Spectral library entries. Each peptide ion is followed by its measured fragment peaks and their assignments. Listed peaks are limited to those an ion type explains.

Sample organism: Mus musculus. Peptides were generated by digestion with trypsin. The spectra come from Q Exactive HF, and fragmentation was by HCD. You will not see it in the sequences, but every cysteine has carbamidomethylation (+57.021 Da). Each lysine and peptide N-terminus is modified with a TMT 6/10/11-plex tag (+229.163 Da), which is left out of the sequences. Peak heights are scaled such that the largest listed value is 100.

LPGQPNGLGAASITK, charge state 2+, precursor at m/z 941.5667
230.170	100	whole tag
269.124	5	int. PNG
283.141	9	int. PGQ
315.259	23	a1
343.254	30	b1
376.275	16	y1
440.307	5	b2
477.323	16	y2
625.386	5	b4
677.440	11	y4
876.533	12	y7
1257.730	3	y11
Certainty: high